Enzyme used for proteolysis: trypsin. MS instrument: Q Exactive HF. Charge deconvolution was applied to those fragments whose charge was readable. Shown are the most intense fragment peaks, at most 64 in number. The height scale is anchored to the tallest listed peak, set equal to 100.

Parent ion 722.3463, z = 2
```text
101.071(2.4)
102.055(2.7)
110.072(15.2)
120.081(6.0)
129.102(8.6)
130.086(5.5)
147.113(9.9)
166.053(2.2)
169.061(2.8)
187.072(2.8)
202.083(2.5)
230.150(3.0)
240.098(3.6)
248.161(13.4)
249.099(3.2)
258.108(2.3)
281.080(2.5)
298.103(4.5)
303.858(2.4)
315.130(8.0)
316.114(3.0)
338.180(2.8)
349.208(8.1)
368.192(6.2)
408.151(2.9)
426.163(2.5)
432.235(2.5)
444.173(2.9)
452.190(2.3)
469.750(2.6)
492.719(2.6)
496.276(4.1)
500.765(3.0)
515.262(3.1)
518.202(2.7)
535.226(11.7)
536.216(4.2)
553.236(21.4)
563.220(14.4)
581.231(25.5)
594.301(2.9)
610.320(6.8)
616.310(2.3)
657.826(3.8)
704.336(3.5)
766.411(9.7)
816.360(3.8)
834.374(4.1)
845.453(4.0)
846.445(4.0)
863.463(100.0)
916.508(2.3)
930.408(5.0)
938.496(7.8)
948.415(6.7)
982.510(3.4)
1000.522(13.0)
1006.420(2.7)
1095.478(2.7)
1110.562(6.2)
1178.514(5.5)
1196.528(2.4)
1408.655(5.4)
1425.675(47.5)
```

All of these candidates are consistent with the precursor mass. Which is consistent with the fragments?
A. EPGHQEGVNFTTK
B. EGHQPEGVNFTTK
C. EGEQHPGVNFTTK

C, that is, EGEQHPGVNFTTK. Tally of matched b and y ions: 11 for A, 13 for B and 19 for C.

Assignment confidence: firm, 99%
What each peak is:
y1: 147.11
y2: 248.16
y3: 349.21
y4: 496.28
y5: 610.32
y7: 766.41
y8: 863.46
y8++: 432.24
y9: 1000.52
y9++: 500.77
y12++: 657.83
b2: 187.07
b3: 316.11
b4: 444.17
b5: 581.23
b8: 834.37
b9: 948.42
b10: 1095.48
b11: 1196.53
y1-H2O: 129.10
y1-NH3: 130.09
y2-H2O: 230.15
y8-H2O: 845.45
y9-H2O: 982.51
y10-H2O: 1110.56
b2-H2O: 169.06
b3-H2O: 298.10
b4-H2O: 426.16
b5-H2O: 563.22
b8-H2O: 816.36
b9-H2O: 930.41
b11-H2O: 1178.51
a1: 102.06
a5: 553.24
internal EQ-H2O: 240.10
internal EQ: 258.11
internal GEQ: 315.13
internal PGVN: 368.19
internal GEQH: 452.19
internal PGVNF: 515.26
internal PGVNFT: 616.31
imm Q: 101.07
imm H: 110.07
imm F: 120.08